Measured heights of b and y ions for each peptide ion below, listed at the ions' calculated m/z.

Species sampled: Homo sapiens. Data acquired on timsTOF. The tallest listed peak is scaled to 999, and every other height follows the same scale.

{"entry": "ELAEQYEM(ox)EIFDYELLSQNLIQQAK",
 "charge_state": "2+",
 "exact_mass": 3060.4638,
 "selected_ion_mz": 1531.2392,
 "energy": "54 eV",
 "peaks": {"314.171": [480, "b3"],"571.272": [376, "b5"],"587.351": [908, "y5"],"700.435": [675, "y6"],"814.478": [791, "y7"],"863.378": [623, "b7"],"942.537": [830, "y8"],"1029.569": [999, "y9"],"1252.540": [623, "b10"],"1399.609": [830, "b11"]}}

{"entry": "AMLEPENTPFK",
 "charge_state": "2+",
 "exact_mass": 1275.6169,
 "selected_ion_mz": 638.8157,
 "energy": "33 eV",
 "peaks": {"294.181": [699, "y2"],"316.169": [535, "b3"],"391.234": [357, "y3"],"445.212": [835, "b4"],"492.282": [778, "y4"],"606.325": [735, "y5"],"735.367": [250, "y6"],"832.420": [999, "y7"],"886.398": [228, "b8"],"961.463": [457, "y8"],"1074.547": [720, "y9"],"1130.519": [578, "b10"]}}

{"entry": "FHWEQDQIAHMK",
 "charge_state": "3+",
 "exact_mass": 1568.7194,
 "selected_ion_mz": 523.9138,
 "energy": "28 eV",
 "peaks": {"278.153": [374, "y2"],"285.135": [547, "b2"],"300.170": [267, "y5^2"],"364.661": [530, "b5^2"],"415.212": [169, "y3"],"421.713": [432, "y7^2"],"422.175": [370, "b6^2"],"471.214": [584, "b3"],"486.204": [432, "b7^2"],"486.249": [333, "y4"],"599.333": [884, "y5"],"600.257": [535, "b4"],"643.303": [999, "y10^2"],"646.794": [481, "b10^2"],"727.392": [201, "y6"],"728.315": [304, "b5"],"842.419": [329, "y7"],"843.342": [473, "b6"],"970.477": [312, "y8"],"971.401": [210, "b7"],"1084.485": [312, "b8"],"1099.520": [234, "y9"],"1155.522": [275, "b9"]}}

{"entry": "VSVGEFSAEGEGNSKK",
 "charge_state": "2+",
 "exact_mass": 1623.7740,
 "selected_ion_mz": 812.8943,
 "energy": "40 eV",
 "peaks": {"472.240": [949, "b5"],"476.283": [454, "y4"],"533.304": [504, "y5"],"619.309": [404, "b6"],"662.347": [545, "y6"],"719.368": [737, "y7"],"848.411": [373, "y8"],"906.420": [434, "b9"],"919.448": [525, "y9"],"1006.480": [696, "y10"],"1153.548": [999, "y11"],"1339.612": [464, "y13"],"1350.581": [454, "b14"]}}

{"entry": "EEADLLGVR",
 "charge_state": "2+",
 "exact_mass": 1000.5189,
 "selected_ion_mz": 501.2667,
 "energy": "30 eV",
 "peaks": {"259.092": [354, "b2"],"274.187": [312, "y2"],"330.130": [480, "b3"],"331.209": [638, "y3"],"444.293": [985, "y4"],"557.377": [424, "y5"],"672.404": [954, "y6"],"743.441": [999, "y7"],"872.484": [228, "y8"]}}